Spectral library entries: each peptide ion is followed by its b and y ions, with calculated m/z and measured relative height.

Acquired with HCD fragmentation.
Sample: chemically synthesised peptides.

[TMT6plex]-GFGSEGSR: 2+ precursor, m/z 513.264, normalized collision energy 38
175.119 100 (y1),
262.151 13 (y2),
287.192 18 (b1),
319.172 98 (y3),
434.260 17 (b2),
491.282 33 (b3),
578.314 44 (b4),
707.356 79 (b5),
739.337 19 (y7),
764.378 55 (b6),
851.410 25 (b7)

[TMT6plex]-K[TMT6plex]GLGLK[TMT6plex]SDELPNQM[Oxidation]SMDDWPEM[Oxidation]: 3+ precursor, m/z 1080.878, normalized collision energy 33
166.053 16 (y1),
294.218 1 (b1^2),
295.096 10 (y2),
392.149 100 (y3),
464.323 1 (b5^2),
578.228 8 (y4),
587.428 7 (b1),
642.952 6 (b6^2),
644.450 1 (b2),
686.468 2 (b7^2),
743.982 30 (b8^2),
757.534 2 (b3),
808.503 29 (b9^2),
814.555 1 (b4),
865.045 41 (b10^2),
913.571 1 (b11^2),
970.593 12 (b12^2),
1034.622 15 (b13^2),
1108.140 3 (b14^2),
1151.656 1 (b15^2),
1217.176 2 (b16^2),
1274.690 5 (b17^2),
1332.203 20 (b18^2),
1425.243 9 (b19^2),
1486.956 4 (b8),
1615.999 2 (b9),
1729.083 2 (b10)

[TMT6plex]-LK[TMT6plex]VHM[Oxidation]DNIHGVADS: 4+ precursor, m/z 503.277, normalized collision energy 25
106.050 23 (y1),
221.077 16 (y2),
292.114 2 (y3),
312.885 2 (b4^3),
361.896 3 (b5^3),
400.239 4 (b6^3),
400.294 3 (b3^2),
438.253 3 (b7^3),
468.823 12 (b4^2),
475.948 3 (b8^3),
521.634 12 (b9^3),
537.730 2 (y10^2),
540.641 31 (b10^3),
573.664 31 (b11^3),
597.343 46 (b12^3),
635.685 100 (b13^3),
713.418 6 (b8^2),
781.948 2 (b9^2),
927.417 2 (y9)

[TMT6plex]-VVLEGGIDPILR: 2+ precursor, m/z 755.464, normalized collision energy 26
175.119 6 (y1),
329.239 9 (b1),
428.307 6 (b2),
498.340 100 (y4),
541.391 4 (b3),
670.434 8 (b4),
783.472 1 (y7),
784.477 1 (b6),
840.494 7 (y8),
897.561 2 (b7),
969.536 3 (y9),
1012.588 66 (b8),
1082.620 4 (y10),
1181.689 6 (y11),
1222.724 2 (b10),
1335.808 2 (b11)

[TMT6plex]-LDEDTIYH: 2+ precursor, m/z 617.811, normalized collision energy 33
156.077 100 (y1),
319.140 49 (y2),
343.254 4 (b1),
432.224 2 (y3),
458.281 9 (b2),
533.272 3 (y4),
587.324 4 (b3),
702.351 25 (b4),
777.341 2 (y6),
803.398 51 (b5),
916.482 50 (b6),
1079.546 34 (b7)

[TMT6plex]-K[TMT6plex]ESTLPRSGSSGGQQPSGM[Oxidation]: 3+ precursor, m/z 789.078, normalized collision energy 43
166.053 89 (y1),
223.075 100 (y2),
310.107 56 (y3),
358.739 8 (b2^2),
402.255 8 (b3^2),
407.159 97 (y4),
452.779 22 (b4^2),
509.321 25 (b5^2),
587.428 23 (b1),
635.898 14 (b7^2),
716.471 18 (b2),
803.503 5 (b3),
823.467 17 (b12^2),
851.978 53 (b13^2),
904.550 18 (b4),
916.007 68 (b14^2),
980.037 21 (b15^2),
1017.634 24 (b5),
1645.927 6 (b12)

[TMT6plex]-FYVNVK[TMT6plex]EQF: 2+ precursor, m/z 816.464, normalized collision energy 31
377.239 69 (b1),
540.302 63 (b2),
605.373 42 (b6^2),
639.370 49 (b3),
669.895 92 (b7^2),
733.924 100 (b8^2),
753.413 51 (b4),
780.445 61 (y4),
852.482 43 (b5),
879.514 25 (y5),
993.557 72 (y6),
1092.625 40 (y7),
1209.740 3 (b6),
1255.688 73 (y8),
1338.782 3 (b7)

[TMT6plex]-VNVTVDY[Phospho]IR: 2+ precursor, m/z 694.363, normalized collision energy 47
175.119 100 (y1),
288.203 13 (y2),
329.239 43 (b1),
443.282 65 (b2),
531.233 61 (y3),
542.350 36 (b3),
643.398 27 (b4),
646.260 11 (y4),
742.466 5 (b5),
745.328 8 (y5),
846.376 9 (y6),
857.493 33 (b6),
945.444 5 (y7),
1059.487 3 (y8)

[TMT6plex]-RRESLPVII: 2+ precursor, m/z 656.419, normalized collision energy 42
132.102 10 (y1),
245.186 26 (y2),
344.254 14 (y3),
379.727 21 (b4^2),
386.271 10 (b1),
436.269 21 (b5^2),
441.307 7 (y4),
463.787 27 (y8^2),
484.796 100 (b6^2),
534.330 73 (b7^2),
542.372 10 (b2),
590.872 16 (b8^2),
758.447 4 (b4),
871.531 4 (b5),
926.567 4 (y8),
968.584 4 (b6),
1067.652 7 (b7)

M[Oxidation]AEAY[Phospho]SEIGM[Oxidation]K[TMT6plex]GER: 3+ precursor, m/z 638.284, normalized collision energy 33
175.119 12 (y1),
219.080 53 (b2),
348.122 35 (b3),
359.724 4 (y4^2),
361.183 6 (y3),
419.159 4 (b4),
433.242 4 (y5^2),
461.753 35 (y6^2),
518.295 23 (y7^2),
582.816 14 (y8^2),
626.332 46 (y9^2),
747.847 51 (y10^2),
783.365 100 (y11^2),
847.887 40 (y12^2),
883.405 26 (y13^2)

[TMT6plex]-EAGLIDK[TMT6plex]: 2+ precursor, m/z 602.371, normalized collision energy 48
359.213 93 (b1),
376.276 98 (y1),
430.250 34 (b2),
487.271 100 (b3),
491.303 28 (y2),
600.355 60 (b4),
604.387 14 (y3),
713.440 14 (b5),
717.471 6 (y4),
774.492 9 (y5),
828.466 17 (b6),
845.529 10 (y6)

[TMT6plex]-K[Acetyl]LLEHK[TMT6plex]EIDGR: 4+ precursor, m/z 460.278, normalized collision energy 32
175.119 4 (y1),
200.642 5 (b1^2),
232.140 49 (y2),
313.726 1 (b3^2),
347.167 7 (y3),
361.875 14 (y7^3),
400.276 37 (b1),
404.889 1 (y8^3),
417.273 10 (b6^3),
446.776 11 (b5^2),
460.287 100 (b7^3),
473.780 36 (y6^2),
497.982 2 (b8^3),
513.360 31 (b2),
536.324 11 (b9^3),
542.309 33 (y7^2),
555.331 3 (b10^3),
589.294 15 (y5),
606.830 18 (y8^2),
626.444 15 (b3),
663.372 5 (y9^2),
719.914 4 (y10^2),
755.486 21 (b4)

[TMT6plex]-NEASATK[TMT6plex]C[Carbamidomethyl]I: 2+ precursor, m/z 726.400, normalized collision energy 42
344.213 55 (b1),
473.256 100 (b2),
544.293 47 (b3),
580.837 21 (b7^2),
631.325 48 (b4),
649.390 30 (y3),
660.853 12 (b8^2),
702.362 37 (b5),
750.438 27 (y4),
803.410 35 (b6),
821.475 29 (y5),
908.507 28 (y6),
979.544 20 (y7),
1108.587 12 (y8)